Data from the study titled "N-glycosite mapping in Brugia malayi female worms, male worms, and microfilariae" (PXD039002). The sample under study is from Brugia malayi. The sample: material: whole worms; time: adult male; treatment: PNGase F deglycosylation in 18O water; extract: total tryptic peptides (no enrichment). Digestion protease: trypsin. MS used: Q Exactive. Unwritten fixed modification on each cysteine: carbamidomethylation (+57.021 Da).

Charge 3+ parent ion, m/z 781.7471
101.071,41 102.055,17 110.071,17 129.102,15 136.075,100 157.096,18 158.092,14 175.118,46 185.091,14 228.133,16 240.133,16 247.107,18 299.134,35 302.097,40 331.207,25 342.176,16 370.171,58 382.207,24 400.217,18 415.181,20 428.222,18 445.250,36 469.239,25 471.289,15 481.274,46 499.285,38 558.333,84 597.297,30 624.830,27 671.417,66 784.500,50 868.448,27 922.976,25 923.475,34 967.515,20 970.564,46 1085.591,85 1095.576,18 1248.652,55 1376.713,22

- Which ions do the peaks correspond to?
  Imm-Y at 136.075, y10 at 1085.591, y5 at 558.333, y6 at 671.417, internal PSNA at 370.171, y11 at 1248.652, y7 at 784.500, y9 at 970.564, y1 at 175.118, b6-H2O at 481.274, Imm-Q at 101.071, internal DGE at 302.097, b6 at 499.285, y4 at 445.250, internal PSN at 299.134, y17++ isotope at 923.475, internal PSNAVQ at 597.297, y11++ at 624.830, b10 at 868.448, y3 at 331.207, internal PSNAV at 469.239, y17++ at 922.976, y12 at 1376.713, b11 at 967.515, internal DGEL at 415.181, b2 at 157.096, y4-NH3 at 428.222, b12 at 1095.576, Imm-E at 102.055, b3-H2O at 240.133, internal VQ at 228.133, a6 at 471.289, a2 at 129.102, internal PS at 185.091, y1-NH3 at 158.092

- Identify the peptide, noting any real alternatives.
  VGTAGLPSNAVQYDGELIINGVR
Estimated confidence: confident

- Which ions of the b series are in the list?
  b2, b6, b10, b11 and b12.

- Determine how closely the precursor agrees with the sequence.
  We calculate m/z 781.7483, so the error is -1.5 ppm.

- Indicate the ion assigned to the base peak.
  The ion Imm-Y accounts for m/z 136.075: the immonium ion of tyrosine.

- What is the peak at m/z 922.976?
  m/z 922.976 is labelled y17++, which refers to the last 17 residues (PSNAVQYDGELIINGVR), charge 2+.